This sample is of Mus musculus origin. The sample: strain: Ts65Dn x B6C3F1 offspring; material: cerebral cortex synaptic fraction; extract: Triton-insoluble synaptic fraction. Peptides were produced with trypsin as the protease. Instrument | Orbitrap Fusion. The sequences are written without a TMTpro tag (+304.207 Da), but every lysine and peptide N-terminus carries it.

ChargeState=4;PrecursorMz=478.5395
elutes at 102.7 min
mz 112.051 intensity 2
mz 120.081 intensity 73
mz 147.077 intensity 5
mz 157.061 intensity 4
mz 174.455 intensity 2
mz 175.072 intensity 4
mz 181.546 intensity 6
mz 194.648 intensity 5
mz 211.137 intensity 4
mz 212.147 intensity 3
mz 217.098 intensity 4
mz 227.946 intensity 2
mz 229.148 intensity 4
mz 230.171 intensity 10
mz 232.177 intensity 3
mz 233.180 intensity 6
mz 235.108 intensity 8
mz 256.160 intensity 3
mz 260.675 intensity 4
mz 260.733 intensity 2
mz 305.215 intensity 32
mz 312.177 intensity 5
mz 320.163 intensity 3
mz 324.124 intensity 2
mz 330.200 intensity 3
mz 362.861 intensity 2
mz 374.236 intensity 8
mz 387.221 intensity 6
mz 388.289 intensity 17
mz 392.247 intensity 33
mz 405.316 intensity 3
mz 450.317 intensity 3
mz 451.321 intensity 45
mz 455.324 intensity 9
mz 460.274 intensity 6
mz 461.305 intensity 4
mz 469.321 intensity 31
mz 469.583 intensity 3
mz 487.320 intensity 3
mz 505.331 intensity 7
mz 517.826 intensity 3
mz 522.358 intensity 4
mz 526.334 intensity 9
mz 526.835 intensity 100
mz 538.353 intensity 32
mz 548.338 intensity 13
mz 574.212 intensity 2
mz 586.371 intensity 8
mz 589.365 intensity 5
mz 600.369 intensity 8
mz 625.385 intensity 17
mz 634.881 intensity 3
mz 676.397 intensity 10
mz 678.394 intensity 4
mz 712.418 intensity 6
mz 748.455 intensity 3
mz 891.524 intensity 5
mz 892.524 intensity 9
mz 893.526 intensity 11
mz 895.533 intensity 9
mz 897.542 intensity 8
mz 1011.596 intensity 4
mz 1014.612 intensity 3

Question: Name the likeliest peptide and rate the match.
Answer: SLKDFSSSK
How sure: very strong

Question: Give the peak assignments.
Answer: imm. F (120.08), internal SS-CO (147.08), internal SS-H2O (157.06), internal SS (175.07), internal FS-H2O (217.10), internal FS (235.11), y2-H2O 2+ (260.68), intact tag (305.22), b1 (392.25), y1 (451.32), b3 2+ (469.32), b2-H2O (487.32), b2 (505.33), b4-H2O 2+ (517.83), b4 2+ (526.84), y2 (538.35), internal KD (548.34), b5 2+ (600.37), y3 (625.39), b6-H2O 2+ (634.88), b7-H2O 2+ (678.39), y4 (712.42)

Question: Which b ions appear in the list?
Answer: b1, b2, b3, b4 and b5.